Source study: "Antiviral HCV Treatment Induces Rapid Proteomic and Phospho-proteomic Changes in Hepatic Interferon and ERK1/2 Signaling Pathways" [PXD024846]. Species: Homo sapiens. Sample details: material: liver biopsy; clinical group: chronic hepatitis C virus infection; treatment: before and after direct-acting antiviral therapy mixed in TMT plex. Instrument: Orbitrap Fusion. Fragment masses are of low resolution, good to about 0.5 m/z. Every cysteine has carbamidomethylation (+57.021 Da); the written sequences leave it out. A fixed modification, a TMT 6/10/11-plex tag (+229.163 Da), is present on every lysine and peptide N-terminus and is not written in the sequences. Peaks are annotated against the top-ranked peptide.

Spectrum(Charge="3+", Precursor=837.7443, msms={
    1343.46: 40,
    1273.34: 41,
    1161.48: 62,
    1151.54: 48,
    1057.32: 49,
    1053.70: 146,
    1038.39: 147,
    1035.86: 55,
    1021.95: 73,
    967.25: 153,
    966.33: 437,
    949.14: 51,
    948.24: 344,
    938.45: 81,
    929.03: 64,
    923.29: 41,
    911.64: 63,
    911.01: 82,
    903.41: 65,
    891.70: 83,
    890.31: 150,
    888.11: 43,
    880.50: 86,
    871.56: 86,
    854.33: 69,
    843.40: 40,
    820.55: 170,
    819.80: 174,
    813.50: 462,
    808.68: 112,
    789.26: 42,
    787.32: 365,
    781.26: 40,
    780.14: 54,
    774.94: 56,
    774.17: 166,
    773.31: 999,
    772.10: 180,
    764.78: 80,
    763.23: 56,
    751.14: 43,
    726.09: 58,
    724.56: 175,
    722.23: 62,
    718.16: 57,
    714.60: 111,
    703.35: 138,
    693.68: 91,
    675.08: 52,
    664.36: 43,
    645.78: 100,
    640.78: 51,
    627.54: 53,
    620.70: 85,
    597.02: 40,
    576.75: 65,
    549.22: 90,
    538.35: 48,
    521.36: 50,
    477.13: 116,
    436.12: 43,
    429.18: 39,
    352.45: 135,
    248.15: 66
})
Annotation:
y2 +TK 477.13
y4 +PE 703.35
y4++ 352.45
y6 +PA 871.56
y7 +S[Phospho] 1038.39
y8 +L 1151.54
y12++ 773.31
b7 966.33
b10 +PPL 1273.34
y6-NH3 854.33
y8-H3PO4 1053.70
y10-H3PO4++ 627.54
b7-H2O 948.24
b13-H3PO4++ 772.10
b14-H3PO4++ 820.55
y12-H3PO4++ or y11++ 724.56
b7-H2O isotope 949.14
b7 isotope 967.25
Possible sequences:
* ADS[Phospho]GPTQPPLSLS[Phospho]PAPETK (fairly high)
* ADSGPT[Phospho]QPPLSLS[Phospho]PAPETK (very low)
Too few site-determining ions to place the modification firmly.
Calculated monoisotopic mass: 2510.2112 Da | Precursor error: -0.1 ppm | Backbone bonds with an ion: 7 of 18 | Protein: Protein transport protein Sec16A (SEC16A, O15027) | Residues: 2071-2089 | Taxon: Homo sapiens | Observed mass: 2510.211 Da